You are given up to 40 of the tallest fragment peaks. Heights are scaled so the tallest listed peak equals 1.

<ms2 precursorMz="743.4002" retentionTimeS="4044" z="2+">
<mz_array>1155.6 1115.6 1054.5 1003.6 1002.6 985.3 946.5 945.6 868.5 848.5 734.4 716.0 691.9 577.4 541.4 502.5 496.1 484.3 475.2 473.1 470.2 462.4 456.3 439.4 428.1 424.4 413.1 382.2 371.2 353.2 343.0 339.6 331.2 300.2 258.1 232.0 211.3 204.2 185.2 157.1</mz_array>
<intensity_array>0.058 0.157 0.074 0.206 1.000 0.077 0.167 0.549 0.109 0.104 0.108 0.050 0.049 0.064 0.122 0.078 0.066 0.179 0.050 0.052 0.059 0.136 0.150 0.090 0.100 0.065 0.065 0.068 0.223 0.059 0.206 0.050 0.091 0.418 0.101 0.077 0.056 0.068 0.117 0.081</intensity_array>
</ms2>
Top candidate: LADALGPGTLDSLSR [0.99]
PTMs: none | Elemental formula: C63H108N18O23 | Monoisotopic mass: 1484.7835 Da | Mass error: +1.6 ppm | Backbone bonds with an ion: 8 of 14 | Observed mass: 1484.786 Da | Order taken from the database: L1-A2, G8-L10, S12-R15
Ions assigned:
157.1	y1-H2O or a2
185.2	b2
300.2	b3
353.2	b4-H2O
371.2	b4
456.3	a5
462.4	y4
484.3	b5
541.4	b6
577.4	y5
734.4	precursor-H2O(2+)
848.5	y8
945.6	y9
946.5	y9 M+1
1002.6	y10
1003.6	y10 M+1
1115.6	y11

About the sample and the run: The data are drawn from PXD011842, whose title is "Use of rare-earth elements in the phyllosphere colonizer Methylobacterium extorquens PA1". Sample origin: Methylorubrum extorquens PA1. Experimental condition: strain: PA1; material: bacterial cells; setting: in planta (Arabidopsis thaliana phyllosphere). Cleaved with trypsin. Data were collected with HCD fragmentation on Orbitrap Fusion. Fragment masses are of low resolution, good to about 0.5 m/z.